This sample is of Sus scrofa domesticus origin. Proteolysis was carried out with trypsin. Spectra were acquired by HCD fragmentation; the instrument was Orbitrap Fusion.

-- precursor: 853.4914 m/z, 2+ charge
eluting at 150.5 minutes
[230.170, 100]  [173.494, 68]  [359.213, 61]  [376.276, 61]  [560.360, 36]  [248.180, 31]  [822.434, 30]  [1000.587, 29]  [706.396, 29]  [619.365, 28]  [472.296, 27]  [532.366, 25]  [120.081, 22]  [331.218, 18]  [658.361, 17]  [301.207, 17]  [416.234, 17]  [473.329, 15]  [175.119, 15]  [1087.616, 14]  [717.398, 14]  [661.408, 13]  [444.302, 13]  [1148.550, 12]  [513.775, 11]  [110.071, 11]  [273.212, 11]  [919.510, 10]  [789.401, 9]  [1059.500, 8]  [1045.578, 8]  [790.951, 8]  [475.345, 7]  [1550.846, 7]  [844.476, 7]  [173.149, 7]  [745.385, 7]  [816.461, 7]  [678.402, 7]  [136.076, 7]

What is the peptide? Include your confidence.
[TMT6plex]-EIFSPLEEGVK[TMT6plex] (0.99)

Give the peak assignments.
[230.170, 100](tag ion)  [173.494, 68](unassigned)  [359.213, 61](b1)  [376.276, 61](y1)  [560.360, 36](unassigned)  [248.180, 31](unassigned)  [822.434, 30](unassigned)  [1000.587, 29](y7)  [706.396, 29](b4)  [619.365, 28](b3)  [472.296, 27](b2)  [532.366, 25](y3)  [120.081, 22](immonium F)  [331.218, 18](a1)  [658.361, 17](unassigned)  [301.207, 17](unassigned)  [416.234, 17](unassigned)  [473.329, 15](unassigned)  [175.119, 15](unassigned)  [1087.616, 14](y8)  [717.398, 14](unassigned)  [661.408, 13](y4)  [444.302, 13](a2)  [1148.550, 12](unassigned)  [513.775, 11](unassigned)  [110.071, 11](unassigned)  [273.212, 11](unassigned)  [919.510, 10](unassigned)  [789.401, 9](unassigned)  [1059.500, 8](unassigned)  [1045.578, 8](b7)  [790.951, 8](unassigned)  [475.345, 7](y2)  [1550.846, 7](unassigned)  [844.476, 7](unassigned)  [173.149, 7](unassigned)  [745.385, 7](unassigned)  [816.461, 7](unassigned)  [678.402, 7](a4)  [136.076, 7](unassigned)

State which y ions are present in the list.
y1, y2, y3, y4, y7 and y8.